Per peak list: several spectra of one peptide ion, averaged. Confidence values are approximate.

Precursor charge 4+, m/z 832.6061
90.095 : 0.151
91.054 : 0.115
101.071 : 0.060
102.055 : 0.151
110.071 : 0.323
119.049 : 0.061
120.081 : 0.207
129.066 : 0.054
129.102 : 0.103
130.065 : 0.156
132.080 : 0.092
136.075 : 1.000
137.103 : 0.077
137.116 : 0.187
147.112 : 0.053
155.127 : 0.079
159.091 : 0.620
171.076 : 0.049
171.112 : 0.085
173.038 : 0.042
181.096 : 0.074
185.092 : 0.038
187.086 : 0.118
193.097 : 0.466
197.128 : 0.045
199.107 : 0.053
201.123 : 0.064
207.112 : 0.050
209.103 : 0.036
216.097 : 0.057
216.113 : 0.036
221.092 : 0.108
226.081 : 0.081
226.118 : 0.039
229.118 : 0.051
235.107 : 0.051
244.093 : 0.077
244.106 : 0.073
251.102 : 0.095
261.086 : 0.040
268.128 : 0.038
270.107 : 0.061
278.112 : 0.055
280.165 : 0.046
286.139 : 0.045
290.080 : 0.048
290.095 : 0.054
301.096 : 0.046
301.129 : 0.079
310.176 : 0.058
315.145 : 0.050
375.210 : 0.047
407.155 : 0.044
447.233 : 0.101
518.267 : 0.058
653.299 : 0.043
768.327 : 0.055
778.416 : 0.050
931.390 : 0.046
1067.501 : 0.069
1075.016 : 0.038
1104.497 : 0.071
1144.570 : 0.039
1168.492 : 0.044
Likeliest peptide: AGWC[+57.0215]ADYN[+0.9840]EPTSFLNTMLSNSSM[+15.9949]NTAHYK
Certainty: 45%
Not ruled out: AGWC[+57.0215]ADYNEPTSFLN[+0.9840]TMLSNSSM[+15.9949]NTAHYK (30%); AGWC[+57.0215]ADYN[+0.9840]EPTSFLNTM[+15.9949]LSNSSMNTAHYK (5%)
Positional isomers that this scan does not fully resolve.
Ions assigned (best match):
a2	101.07
immonium E	102.06
immonium H	110.07
immonium F	120.08
b2	129.07
y1-H2O	129.10
immonium Y	136.08
y1	147.11
immonium W	159.09
internal PT-CO	171.11
internal PT-H2O	181.10
internal PT	199.11
internal LS	201.12
y5+++	207.11
internal AH	209.10
internal NT	216.10
internal GW-CO	216.11
internal SF	235.11
internal GW	244.11
internal PTS-H2O	268.13
internal PTS	286.14
internal HY	301.13
y2	310.18
b3	315.15
y3	447.23
y4	518.27
y10-CH4SO	1104.50
y10	1168.49

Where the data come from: The sample is from Escherichia coli. Ions fragmented via HCD.